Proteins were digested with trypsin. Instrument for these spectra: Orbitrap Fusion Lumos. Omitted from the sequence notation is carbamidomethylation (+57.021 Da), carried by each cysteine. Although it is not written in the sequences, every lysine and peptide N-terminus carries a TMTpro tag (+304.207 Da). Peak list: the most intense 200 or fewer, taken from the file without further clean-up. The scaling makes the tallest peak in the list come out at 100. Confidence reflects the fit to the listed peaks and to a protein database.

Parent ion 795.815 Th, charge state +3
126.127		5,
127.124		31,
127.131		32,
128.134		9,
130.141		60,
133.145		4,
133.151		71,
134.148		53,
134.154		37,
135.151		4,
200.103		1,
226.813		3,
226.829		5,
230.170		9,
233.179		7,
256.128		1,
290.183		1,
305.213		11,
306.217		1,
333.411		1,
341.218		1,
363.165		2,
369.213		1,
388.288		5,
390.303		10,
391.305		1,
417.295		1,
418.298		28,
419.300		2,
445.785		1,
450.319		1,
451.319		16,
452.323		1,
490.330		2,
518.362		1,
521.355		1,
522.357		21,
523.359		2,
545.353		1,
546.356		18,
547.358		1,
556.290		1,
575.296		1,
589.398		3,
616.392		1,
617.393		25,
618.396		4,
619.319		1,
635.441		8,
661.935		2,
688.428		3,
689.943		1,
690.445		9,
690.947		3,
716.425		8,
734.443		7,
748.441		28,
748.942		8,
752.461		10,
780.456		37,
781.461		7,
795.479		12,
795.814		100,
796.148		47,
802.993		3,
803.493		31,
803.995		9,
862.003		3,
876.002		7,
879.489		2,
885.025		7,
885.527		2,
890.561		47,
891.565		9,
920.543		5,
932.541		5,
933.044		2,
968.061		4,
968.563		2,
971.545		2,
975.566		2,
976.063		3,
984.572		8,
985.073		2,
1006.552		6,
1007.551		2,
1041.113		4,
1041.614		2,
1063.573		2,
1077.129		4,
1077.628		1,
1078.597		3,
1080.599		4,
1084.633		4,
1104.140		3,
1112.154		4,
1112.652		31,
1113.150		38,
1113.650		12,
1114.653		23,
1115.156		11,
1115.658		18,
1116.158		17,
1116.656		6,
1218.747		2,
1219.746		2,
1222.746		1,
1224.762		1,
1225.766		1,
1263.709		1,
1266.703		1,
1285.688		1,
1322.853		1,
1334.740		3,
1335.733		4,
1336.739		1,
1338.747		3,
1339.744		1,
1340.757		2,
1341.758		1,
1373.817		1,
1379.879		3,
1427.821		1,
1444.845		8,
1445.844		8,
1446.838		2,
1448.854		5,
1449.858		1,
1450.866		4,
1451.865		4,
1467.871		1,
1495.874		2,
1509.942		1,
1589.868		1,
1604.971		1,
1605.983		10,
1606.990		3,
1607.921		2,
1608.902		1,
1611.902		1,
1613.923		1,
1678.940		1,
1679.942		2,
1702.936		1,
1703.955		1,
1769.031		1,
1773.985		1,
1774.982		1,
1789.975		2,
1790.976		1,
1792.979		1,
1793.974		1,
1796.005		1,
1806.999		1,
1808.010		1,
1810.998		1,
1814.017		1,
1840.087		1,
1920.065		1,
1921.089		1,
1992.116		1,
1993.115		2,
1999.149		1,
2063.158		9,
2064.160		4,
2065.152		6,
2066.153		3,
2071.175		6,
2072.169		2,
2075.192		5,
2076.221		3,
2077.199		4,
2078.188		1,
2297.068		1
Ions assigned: 451.319 [y1 +K], 522.357 [y2 +A], 635.441 [y3 +I], 890.561 [y6 +PSA], 445.785 [y6(2+)], 1322.853 [y7 +K], 661.935 [y7(2+)], 1379.879 [y8 +G], 690.445 [y8(2+)], 1605.983 [y10 +PE], 803.493 [y10(2+)], 1769.031 [y11 +Y], 885.025 [y11(2+)], 1840.087 [y12 +A], 920.543 [y12(2+)], 984.572 [y13(2+) +Q], 418.298 [b1 +I], 546.356 [b2 +Q], 617.393 [b3 +A], 780.456 [b4 +Y], 1006.552 [b6 +PE], 1063.573 [b7 +G], 1495.874 [b8 +K], 748.441 [b8(2+)], 876.002 [b11(2+) +PSA], 932.541 [b12(2+) +I], 968.061 [b13(2+) +A], 975.566 [y13-H2O(2+)], 976.063 [y13-NH3(2+)], 390.303 [a1], 518.362 [a2], 589.398 [a3], 752.461 [a4], 1467.871 [a8], 795.814 [precursor(3+)], 200.103 [internal-QA], 256.128 [internal-PSA], 363.165 [internal-QAY], 369.213 [internal-PSAI], 490.330 [internal-GK], 688.428 [internal-KPSA], 716.425 [internal-PEGK], 305.213 [intact tag], 126.127 [reporter], 127.124 [reporter], 127.131 [reporter], 128.134 [reporter], 130.141 [reporter], 133.145 [reporter], 133.151 [reporter], 134.148 [reporter], 134.154 [reporter], 135.151 [reporter], 306.217 [intact tag+i], 391.305 [a1+i], 419.300 [b1+i], 452.323 [y1+i], 523.359 [y2+i], 547.358 [b2+i], 618.396 [b3+i], 690.947 [y8(2+)+i], 748.942 [b8(2+)+i], 781.461 [b4+i], 796.148 [precursor(3+)+i], 803.995 [y10(2+)+i], 885.527 [y11(2+)+i], 891.565 [y6+i], 933.044 [b12(2+)+i], 968.563 [b13(2+)+i], 985.073 [y13(2+)+i], 1007.551 [b6+i], 1606.990 [y10+i]
Likeliest peptide: IQAYPEGKPSAIAK (99%)
Modified residues: only the fixed ones; Chemical formula: C91[13C]21H184N20[15N]6O29; Calculated monoisotopic mass: 2384.4249 Da; Matched intensity: 70%; Backbone bonds with an ion: 10 of 13; Measured neutral mass: 2384.423 Da; Order taken from the database: P5-E6, P9-A11